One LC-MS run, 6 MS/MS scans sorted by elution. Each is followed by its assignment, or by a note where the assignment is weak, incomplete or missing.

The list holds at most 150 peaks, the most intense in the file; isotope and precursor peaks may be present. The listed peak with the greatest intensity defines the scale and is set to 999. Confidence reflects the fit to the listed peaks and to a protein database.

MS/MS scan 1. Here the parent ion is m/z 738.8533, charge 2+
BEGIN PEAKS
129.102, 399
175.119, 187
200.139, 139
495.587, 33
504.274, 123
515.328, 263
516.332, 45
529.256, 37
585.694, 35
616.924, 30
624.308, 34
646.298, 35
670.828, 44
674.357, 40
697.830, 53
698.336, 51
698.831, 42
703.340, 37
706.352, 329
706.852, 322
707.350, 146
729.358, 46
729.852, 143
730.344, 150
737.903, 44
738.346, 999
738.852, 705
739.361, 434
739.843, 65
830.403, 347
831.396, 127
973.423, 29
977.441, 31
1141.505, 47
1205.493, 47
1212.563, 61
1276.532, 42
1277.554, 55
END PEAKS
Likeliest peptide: AKANNM[+15.9949]PNDTIDR as its M+1 isotope - 0.80
Ion assignments: y1 at 175.119, y4 at 504.274, y7 at 830.403, y8 at 977.441, b2 at 200.139, b6 at 646.298, y11-CH4SO at 1212.563, precursor-CH4SO++ at 706.352, precursor++ at 738.346, precursor-CH4SO++ isotope at 706.852, precursor-CH4SO++ 2nd isotope at 707.350, precursor++ isotope at 738.852

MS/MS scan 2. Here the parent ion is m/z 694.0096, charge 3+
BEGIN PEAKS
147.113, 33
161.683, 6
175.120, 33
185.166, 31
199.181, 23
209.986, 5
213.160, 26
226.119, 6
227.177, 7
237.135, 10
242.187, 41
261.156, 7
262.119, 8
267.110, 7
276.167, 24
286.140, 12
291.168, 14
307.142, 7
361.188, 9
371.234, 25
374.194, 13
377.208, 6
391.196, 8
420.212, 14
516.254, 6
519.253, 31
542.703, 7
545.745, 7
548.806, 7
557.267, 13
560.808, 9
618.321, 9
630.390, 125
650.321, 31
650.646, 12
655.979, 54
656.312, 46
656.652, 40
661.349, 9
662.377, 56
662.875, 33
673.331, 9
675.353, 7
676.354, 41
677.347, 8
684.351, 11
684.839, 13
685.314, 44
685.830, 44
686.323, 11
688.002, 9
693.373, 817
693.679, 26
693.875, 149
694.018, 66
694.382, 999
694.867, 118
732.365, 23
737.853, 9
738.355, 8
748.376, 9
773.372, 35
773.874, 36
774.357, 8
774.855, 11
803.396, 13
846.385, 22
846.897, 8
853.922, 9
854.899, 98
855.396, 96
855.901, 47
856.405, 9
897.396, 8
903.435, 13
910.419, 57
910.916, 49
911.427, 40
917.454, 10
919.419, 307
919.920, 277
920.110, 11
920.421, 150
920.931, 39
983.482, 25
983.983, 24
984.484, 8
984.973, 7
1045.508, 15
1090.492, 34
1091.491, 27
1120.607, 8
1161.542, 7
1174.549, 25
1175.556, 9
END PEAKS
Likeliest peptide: IKEYAERVPGSEYHEGSK as its M+1 isotope - 0.99
Mods: none | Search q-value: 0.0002
Ion assignments: y1 at 147.113, y3 at 291.168, y4 at 420.212, y5 at 557.267, y10 at 1090.492, y10++ at 545.745, y12++ at 673.331, y13++ at 737.853, y14++ at 773.372, y15++ at 854.899, y16++ at 919.419, y17++ at 983.482, b2 at 242.187, b3 at 371.234, y15-NH3++ at 846.385, y16-H2O++ at 910.419, precursor-NH3+++ at 688.002, precursor+++ at 693.679, internal-HE at 267.110, precursor+++ isotope at 694.018, y13++ isotope at 738.355, y14++ isotope at 773.874, y15++ isotope at 855.396, y15++ 2nd isotope at 855.901, y15++ 3rd isotope at 856.405, y16-H2O++ isotope at 910.916, y16++ isotope at 919.920, y16++ 2nd isotope at 920.421, y17++ isotope at 983.983, y17++ 2nd isotope at 984.484, y10 isotope at 1091.491

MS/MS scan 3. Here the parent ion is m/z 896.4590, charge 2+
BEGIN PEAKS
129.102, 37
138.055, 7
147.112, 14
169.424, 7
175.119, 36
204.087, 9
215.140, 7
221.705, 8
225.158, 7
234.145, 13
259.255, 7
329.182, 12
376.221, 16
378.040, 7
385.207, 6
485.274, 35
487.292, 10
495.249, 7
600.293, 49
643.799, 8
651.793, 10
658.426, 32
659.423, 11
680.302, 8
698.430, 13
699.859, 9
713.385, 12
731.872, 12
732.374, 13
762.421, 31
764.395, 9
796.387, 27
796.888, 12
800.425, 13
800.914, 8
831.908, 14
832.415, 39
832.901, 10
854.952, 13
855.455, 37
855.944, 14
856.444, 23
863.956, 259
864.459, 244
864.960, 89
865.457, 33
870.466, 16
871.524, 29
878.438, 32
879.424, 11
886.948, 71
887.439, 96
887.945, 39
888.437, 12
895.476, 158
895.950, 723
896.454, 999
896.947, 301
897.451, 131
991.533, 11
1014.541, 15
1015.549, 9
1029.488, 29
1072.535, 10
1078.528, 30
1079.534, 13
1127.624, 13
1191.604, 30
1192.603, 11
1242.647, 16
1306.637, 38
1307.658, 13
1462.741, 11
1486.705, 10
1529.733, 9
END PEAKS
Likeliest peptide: KAEGVDLSNDKM[+15.9949]ALQR as its M+1 isotope - 0.99
Mods: oxidation on M12 | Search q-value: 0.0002
Ion assignments: y1 at 175.119, y4 at 487.292, y6 at 762.421, y9 at 1078.528, y10 at 1191.604, y11 at 1306.637, y13 at 1462.741, y13++ at 731.872, y14++ at 796.387, y15++ at 831.908, b3 at 329.182, b5 at 485.274, b6 at 600.293, b7 at 713.385, b8 at 800.425, b10 at 1029.488, y6-CH4SO at 698.430, y11-CH4SO at 1242.647, y14-CH4SO++ at 764.395, b12-H2O++ at 643.799, precursor-CH4SO++ at 863.956, precursor-H2O++ at 886.948, precursor-NH3++ at 887.439, precursor++ at 895.950, internal-GVDL at 385.207, y13++ isotope at 732.374, y14++ isotope at 796.888, y15++ isotope at 832.415, precursor-CH4SO++ isotope at 864.459, precursor-CH4SO++ 2nd isotope at 864.960, precursor-CH4SO++ 3rd isotope at 865.457, precursor-NH3++ isotope at 887.945, precursor++ isotope at 896.454, precursor++ 2nd isotope at 896.947, precursor++ 3rd isotope at 897.451, y9 isotope at 1079.534, y10 isotope at 1192.603

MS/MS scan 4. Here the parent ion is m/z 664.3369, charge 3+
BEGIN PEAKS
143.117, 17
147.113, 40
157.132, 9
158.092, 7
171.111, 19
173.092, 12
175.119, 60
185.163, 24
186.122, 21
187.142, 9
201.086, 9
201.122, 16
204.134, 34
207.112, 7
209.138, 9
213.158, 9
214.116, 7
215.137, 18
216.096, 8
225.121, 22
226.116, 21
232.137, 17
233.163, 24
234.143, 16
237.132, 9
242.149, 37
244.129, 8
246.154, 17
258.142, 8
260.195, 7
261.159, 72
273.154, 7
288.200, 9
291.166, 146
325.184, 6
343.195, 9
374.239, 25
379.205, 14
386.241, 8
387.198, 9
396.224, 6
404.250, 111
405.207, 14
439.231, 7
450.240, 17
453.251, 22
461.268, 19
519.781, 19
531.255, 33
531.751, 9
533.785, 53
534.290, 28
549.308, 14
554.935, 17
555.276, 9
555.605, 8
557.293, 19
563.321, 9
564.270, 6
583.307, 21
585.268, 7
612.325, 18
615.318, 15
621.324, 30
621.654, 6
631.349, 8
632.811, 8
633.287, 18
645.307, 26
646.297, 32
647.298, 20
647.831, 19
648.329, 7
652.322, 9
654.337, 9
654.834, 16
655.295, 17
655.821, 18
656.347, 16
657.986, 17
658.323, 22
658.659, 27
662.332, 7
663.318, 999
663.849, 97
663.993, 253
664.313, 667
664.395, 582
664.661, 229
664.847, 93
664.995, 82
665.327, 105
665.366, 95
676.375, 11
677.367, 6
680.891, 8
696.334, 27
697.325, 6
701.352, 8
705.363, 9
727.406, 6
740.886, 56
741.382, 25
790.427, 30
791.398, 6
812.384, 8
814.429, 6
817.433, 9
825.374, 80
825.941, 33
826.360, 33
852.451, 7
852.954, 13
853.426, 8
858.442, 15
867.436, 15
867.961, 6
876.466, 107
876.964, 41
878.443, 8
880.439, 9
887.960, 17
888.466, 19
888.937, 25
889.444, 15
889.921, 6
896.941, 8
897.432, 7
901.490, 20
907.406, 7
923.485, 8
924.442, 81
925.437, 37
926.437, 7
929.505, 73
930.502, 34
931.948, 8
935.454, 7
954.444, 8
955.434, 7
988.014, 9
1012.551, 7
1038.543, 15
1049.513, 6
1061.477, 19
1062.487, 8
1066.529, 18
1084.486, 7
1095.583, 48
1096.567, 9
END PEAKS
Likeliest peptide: ERGITISTAHVEYQTER as its M+1 isotope - 0.90
Mods: none | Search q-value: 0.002
Ion assignments: y1 at 175.119, y3 at 405.207, y5 at 696.334, y6 at 825.374, y7 at 924.442, y8++ at 531.255, b9 at 929.505, b10++ at 533.785, y1-NH3 at 158.092, y3-H2O at 387.198, y7-NH3 at 907.406, b4-NH3 at 439.231, precursor-NH3+++ at 658.323, b10++ isotope at 534.290, precursor-NH3+++ isotope at 658.659, y7 isotope at 925.437, y7 2nd isotope at 926.437, b9 isotope at 930.502

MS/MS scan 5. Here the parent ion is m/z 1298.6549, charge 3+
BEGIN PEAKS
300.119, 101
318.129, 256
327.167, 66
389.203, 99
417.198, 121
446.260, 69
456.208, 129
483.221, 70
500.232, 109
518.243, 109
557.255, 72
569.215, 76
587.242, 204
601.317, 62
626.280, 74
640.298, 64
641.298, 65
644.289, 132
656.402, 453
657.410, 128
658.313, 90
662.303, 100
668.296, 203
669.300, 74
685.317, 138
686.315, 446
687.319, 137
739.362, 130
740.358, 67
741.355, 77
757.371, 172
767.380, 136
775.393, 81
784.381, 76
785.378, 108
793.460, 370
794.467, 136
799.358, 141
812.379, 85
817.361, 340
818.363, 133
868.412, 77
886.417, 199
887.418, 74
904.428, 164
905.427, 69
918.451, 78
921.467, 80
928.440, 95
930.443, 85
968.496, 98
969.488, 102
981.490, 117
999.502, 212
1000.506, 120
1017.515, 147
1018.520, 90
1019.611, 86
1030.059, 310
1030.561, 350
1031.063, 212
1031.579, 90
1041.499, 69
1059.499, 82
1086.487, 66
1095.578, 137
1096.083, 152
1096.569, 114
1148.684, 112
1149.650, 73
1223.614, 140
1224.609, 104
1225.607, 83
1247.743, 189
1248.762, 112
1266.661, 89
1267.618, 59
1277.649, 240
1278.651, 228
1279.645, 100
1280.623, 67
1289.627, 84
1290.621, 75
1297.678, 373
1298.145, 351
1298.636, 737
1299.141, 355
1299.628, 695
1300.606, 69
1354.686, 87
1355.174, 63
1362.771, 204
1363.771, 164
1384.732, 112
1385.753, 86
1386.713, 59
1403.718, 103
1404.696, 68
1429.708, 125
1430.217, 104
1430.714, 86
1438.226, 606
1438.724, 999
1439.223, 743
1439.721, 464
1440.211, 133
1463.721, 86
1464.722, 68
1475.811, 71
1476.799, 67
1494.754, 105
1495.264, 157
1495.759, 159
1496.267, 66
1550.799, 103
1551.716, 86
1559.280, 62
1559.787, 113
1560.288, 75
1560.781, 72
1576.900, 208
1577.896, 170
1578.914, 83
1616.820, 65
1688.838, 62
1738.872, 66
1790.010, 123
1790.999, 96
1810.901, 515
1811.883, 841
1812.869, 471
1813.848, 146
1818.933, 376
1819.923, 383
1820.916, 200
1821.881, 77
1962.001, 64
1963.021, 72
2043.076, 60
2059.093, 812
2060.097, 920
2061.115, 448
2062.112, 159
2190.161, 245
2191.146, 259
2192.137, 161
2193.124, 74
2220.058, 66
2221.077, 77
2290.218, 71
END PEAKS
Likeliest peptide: TTDVTGSIELPAGTEMVMPGDNVTIDVELIHPIAVEK as its M+2 isotope - 0.99
Mods: none | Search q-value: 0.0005
Ion assignments: y4 at 446.260, y6 at 656.402, y7 at 793.460, y9 at 1019.611, y10 at 1148.684, y11 at 1247.743, y12 at 1362.771, y14 at 1576.900, y16 at 1790.010, y19 at 2059.093, y19++ at 1030.059, y20 at 2190.161, y20++ at 1095.578, y27++ at 1438.226, y28++ at 1494.754, y29++ at 1559.280, b3 at 318.129, b4 at 417.198, b5 at 518.243, b7 at 662.303, b8 at 775.393, b9 at 904.428, b10 at 1017.515, y23-NH3++ at 1266.661, y27-NH3++ at 1429.708, y29-NH3++ at 1550.799, b3-H2O at 300.119, b5-H2O at 500.232, b6-H2O at 557.255, b7-H2O at 644.289, b8-H2O at 757.371, b9-H2O at 886.417, b10-H2O at 999.502, a4 at 389.203, internal-PAGT at 327.167, internal-PAGTE at 456.208, internal-PGDNV at 483.221, y6 isotope at 657.410, y7 isotope at 794.467, b9-H2O isotope at 887.418, b9 isotope at 905.427, b10-H2O isotope at 1000.506, b10 isotope at 1018.520, y19++ isotope at 1030.561, y19++ 2nd isotope at 1031.063, y20++ isotope at 1096.083, y12 isotope at 1363.771, y27-NH3++ isotope at 1430.217, y27-NH3++ 2nd isotope at 1430.714, y27++ isotope at 1438.724, y27++ 2nd isotope at 1439.223, y27++ 3rd isotope at 1439.721, y28++ isotope at 1495.264, y28++ 2nd isotope at 1495.759, y28++ 3rd isotope at 1496.267, y29++ isotope at 1559.787, y29++ 2nd isotope at 1560.288, y29++ 3rd isotope at 1560.781, y14 isotope at 1577.896, y16 isotope at 1790.999, y19 isotope at 2060.097, y19 2nd isotope at 2061.115, y19 3rd isotope at 2062.112, y20 isotope at 2191.146, y20 2nd isotope at 2192.137, y20 3rd isotope at 2193.124

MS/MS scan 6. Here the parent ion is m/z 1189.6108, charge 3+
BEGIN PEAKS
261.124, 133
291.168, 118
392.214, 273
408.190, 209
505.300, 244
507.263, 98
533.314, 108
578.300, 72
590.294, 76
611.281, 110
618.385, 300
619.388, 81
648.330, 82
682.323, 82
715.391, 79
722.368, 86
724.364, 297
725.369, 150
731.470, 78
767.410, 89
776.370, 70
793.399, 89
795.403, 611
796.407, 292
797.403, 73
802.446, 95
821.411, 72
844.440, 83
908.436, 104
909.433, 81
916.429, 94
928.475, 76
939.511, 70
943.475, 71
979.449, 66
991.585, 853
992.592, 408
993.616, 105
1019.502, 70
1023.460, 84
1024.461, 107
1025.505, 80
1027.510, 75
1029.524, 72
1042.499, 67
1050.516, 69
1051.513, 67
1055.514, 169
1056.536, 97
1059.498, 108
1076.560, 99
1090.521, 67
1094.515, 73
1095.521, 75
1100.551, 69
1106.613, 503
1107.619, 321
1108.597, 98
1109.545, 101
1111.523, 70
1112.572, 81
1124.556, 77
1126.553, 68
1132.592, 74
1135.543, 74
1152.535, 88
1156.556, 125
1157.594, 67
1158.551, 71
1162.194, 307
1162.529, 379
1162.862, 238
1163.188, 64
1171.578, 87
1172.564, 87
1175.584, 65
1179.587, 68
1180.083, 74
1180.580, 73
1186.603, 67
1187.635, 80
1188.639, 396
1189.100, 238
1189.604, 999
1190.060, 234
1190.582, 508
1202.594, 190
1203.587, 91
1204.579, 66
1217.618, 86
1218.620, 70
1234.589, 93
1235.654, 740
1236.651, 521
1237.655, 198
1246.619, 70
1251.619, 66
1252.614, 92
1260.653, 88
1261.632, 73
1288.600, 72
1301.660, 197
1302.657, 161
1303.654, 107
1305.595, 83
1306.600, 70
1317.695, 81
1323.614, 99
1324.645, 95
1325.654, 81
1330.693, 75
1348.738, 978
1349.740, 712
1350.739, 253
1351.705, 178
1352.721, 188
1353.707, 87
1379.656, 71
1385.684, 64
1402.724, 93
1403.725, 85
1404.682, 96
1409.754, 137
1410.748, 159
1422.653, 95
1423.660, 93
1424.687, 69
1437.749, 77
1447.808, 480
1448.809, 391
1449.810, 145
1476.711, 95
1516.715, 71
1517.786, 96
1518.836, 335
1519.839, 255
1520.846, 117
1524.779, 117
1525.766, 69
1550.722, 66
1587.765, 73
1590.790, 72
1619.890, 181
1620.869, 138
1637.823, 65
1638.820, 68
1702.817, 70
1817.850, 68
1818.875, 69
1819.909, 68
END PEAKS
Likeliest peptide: FDKGYIAPYFVTNADDQTAVLEDPYILLTSGK as its M+2 isotope - 0.90
Mods: none | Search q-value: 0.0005
Ion assignments: y3 at 291.168, y4 at 392.214, y5 at 505.300, y6 at 618.385, y7 at 731.470, y9 at 991.585, y10 at 1106.613, y11 at 1235.654, y12 at 1348.738, y13 at 1447.808, y14 at 1518.836, y15 at 1619.890, y25++ at 1385.684, b5 at 611.281, b6 at 724.364, b7 at 795.403, b9 at 1055.514, b10 at 1202.594, b11 at 1301.660, b12 at 1402.724, b15 at 1702.817, b16 at 1817.850, b19++ at 1059.498, b29++ at 1637.823, b21-H2O++ at 1156.556, a7 at 767.410, internal-PY at 261.124, internal-PYF at 408.190, internal-PYFV at 507.263, y6 isotope at 619.388, b6 isotope at 725.369, b7 isotope at 796.407, y9 isotope at 992.592, y10 isotope at 1107.619, y11 isotope at 1236.651, y11 2nd isotope at 1237.655, b11 isotope at 1302.657, b11 2nd isotope at 1303.654, y12 isotope at 1349.740, y12 2nd isotope at 1350.739, b12 isotope at 1403.725, y13 isotope at 1448.809, y13 2nd isotope at 1449.810, y14 isotope at 1519.839, y14 2nd isotope at 1520.846

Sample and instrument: Proteins were subjected to digestion with trypsin.